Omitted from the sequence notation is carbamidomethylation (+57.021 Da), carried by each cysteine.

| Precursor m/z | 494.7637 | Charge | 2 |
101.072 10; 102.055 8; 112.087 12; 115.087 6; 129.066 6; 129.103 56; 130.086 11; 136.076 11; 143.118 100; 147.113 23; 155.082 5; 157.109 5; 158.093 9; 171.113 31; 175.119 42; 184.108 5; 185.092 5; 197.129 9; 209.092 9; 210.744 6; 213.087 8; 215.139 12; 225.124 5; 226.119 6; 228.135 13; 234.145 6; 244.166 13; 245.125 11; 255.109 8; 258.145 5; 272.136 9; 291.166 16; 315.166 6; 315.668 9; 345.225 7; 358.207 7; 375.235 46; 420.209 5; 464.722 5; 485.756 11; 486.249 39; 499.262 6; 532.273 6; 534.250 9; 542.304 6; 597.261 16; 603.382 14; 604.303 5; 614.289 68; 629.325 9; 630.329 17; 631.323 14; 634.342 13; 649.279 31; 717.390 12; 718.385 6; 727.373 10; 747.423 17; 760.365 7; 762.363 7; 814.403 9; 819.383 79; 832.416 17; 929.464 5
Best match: RDLNDISR (99%)
PTMs: none
Calculated mass: 987.5098 Da
Error: +3.1 ppm
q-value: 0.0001
From protein: Tropomyosin-2-like (LOC116287308, A0A6P8H2K8)
Position in protein: 123-130
Measured neutral mass: 987.513 Da
Interpreted peaks:
- immonium R-17, 112.087
- y1-18, 157.109
- y1-17, 158.093
- y1, 175.119
- y2-17, 245.125
- b2-17, 255.109
- b2, 272.136
- y3-17, 358.207
- y3, 375.235
- precursor-18^2+, 485.756
- precursor-17^2+, 486.249
- b4, 499.262
- b5-17, 597.261
- y5, 604.303
- b5, 614.289
- y6, 717.390
- b6, 727.373
- b7, 814.403
- y7, 832.416

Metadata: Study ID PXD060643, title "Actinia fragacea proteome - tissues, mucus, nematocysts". Sample species: Actinia fragacea. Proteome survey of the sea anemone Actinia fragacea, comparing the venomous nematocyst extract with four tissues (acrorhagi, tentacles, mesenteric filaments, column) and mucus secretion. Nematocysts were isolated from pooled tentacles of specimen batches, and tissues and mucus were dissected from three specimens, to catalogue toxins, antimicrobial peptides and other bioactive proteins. Experimental condition: extract: SDT buffer protein extract, trypsin digest. Proteins were subjected to digestion with trypsin. These are HCD spectra acquired on Q Exactive HF.